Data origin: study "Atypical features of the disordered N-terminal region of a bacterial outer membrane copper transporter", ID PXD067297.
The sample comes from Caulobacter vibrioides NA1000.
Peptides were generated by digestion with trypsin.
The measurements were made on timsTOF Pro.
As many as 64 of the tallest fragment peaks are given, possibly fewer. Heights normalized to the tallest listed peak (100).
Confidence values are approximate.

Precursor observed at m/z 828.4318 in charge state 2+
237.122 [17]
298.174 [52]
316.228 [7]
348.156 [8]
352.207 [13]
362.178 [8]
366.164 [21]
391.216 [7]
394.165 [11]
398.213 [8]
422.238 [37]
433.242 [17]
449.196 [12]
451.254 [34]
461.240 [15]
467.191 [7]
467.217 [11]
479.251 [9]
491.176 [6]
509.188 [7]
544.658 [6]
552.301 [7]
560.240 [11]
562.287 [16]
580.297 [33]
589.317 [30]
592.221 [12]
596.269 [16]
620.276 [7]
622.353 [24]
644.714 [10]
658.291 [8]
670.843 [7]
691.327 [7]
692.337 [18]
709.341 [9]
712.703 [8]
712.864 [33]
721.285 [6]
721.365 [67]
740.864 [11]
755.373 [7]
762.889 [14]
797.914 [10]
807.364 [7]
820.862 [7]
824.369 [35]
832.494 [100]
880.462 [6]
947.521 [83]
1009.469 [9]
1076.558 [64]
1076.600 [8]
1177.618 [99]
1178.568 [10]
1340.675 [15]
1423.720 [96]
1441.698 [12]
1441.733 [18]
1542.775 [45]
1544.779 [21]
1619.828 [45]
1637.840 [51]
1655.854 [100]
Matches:
- ITTYTEDPLSIAGFK (firm)
Monoisotopic mass: 1654.8454 Da; Error: +2.2 ppm; Share of listed intensity explained: 71%; Cleavages seen: 9 of 14; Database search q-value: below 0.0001; Organism: Caulobacter vibrioides; Precursor neutral mass: 1654.849 Da
Fragment ions: b3-H2O (298.174); int(TTY-H2O) (348.156); int(TTY) (366.164); int(YTE) (394.165); y4 (422.238); a4 (451.254); b4-H2O (461.240); int(TTYT) (467.217); b4 (479.251); int(YTED) (509.188); a5 (552.301); b5-H2O (562.287); b5 (580.297); y11^2+ (589.317); y6 (622.353); y12^2+ (670.843); b6-H2O (691.327); b6 (709.341); y13^2+ (721.365); y14-H2O^2+ (762.889); b7 (824.369); y8 (832.494); y9 (947.521); y10 (1076.558); y11 (1177.618); y12 (1340.675); y13-H2O (1423.720); y13 (1441.733); y14 (1542.775); p (1655.854)